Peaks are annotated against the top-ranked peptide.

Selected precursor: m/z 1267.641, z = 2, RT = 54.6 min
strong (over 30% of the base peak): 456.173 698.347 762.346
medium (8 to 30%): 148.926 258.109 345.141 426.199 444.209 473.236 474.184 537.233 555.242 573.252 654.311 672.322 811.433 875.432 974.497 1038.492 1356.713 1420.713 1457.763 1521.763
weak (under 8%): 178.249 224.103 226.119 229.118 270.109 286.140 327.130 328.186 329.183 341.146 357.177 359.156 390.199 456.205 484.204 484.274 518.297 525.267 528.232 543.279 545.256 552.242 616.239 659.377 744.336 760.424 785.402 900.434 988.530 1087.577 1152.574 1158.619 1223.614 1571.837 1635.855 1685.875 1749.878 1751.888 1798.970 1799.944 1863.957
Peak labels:
762.346 → y7
698.347 → y7-CH4SO
456.173 → b5-H2O
1356.713 → y13-CH4SO
1420.713 → y13
555.242 → b6-H2O
573.252 → b6
875.432 → y8
1038.492 → y9
672.322 → b7
811.433 → y8-CH4SO
1521.763 → y14
474.184 → b5
537.233 → y5
654.311 → b7-H2O
1457.763 → y14-CH4SO
974.497 → y9-CH4SO
345.141 → SAAD internal
473.236 → y5-CH4SO
258.109 → AAD internal
900.434 → b9
616.239 → PQM[Oxidation]GGE internal
659.377 → PTAIYL internal
270.109 → b3-H2O
744.336 → y7-H2O
390.199 → y4
1749.878 → y16
545.256 → a6
328.186 → VLD internal
341.146 → b4-H2O
1798.970 → y17-CH4SO
1685.875 → y16-CH4SO
286.140 → ADV internal
357.177 → AADV internal
1087.577 → y10-CH4SO
229.118 → LD internal
785.402 → b8
226.119 → PQ internal
359.156 → b4
1158.619 → y11-CH4SO
Rank 1: Q[Deamidated]SAADVVLDITPTAIYLPQM[Oxidation]GGEK (almost certain)
Modified residues: deamidation on Q1 and oxidation on M20; Monoisotopic mass: 2533.2622 Da; Share of listed intensity explained: 83%; Order not fixed by the main ion series: Q1-A4, P12-I15, P18-Q19, G21-K24

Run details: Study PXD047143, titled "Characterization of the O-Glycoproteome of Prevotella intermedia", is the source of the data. Organism(s): Prevotella intermedia ATCC 25611 = DSM 20706. Conditions of this sample: strain: ATCC 25611. Proteins were proteolysed with trypsin. The mass spectrometer was Orbitrap Fusion Lumos.